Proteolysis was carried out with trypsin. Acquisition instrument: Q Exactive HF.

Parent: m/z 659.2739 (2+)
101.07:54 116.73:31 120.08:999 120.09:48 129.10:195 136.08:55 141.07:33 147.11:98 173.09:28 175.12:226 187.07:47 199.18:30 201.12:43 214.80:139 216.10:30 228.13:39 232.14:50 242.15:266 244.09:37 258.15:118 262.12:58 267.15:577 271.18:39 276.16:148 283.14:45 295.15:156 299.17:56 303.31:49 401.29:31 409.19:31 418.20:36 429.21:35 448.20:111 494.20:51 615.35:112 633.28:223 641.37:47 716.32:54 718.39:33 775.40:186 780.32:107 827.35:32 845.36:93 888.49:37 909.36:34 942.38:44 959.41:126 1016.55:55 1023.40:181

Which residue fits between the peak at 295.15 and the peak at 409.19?
gap=114.04; residue=asparagine (N); residue mass=114.04

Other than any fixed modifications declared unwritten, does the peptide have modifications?
Yes, the peptide has oxidation on M5.

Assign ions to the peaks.
147.11 -> y1 +K | 276.16 -> y2 +E | 448.20 -> y4 +GD | 633.28 -> y6 +GQ | 780.32 -> y7 +M[+15.9949] | 909.36 -> y8 +E | 1023.40 -> y9 +N | 295.15 -> b2 +FF | 409.19 -> b3 +N | 129.10 -> y1-H2O | 258.15 -> y2-H2O | 716.32 -> y7-CH4SO | 845.36 -> y8-CH4SO | 959.41 -> y9-CH4SO | 267.15 -> a2 | 216.10 -> NE-CO internal | 244.09 -> NE internal | 262.12 -> FN internal | 101.07 -> immonium Q | 120.08 -> immonium F

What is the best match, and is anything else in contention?
1. FFNEM[+15.9949]GQGDEK (99%)

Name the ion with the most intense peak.
That's immonium F at m/z 120.08, in other words the immonium ion of phenylalanine.

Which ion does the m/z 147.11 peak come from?
m/z 147.11 = y1; the last residue (K), charge 1+.

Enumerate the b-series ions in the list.
b2 and b3.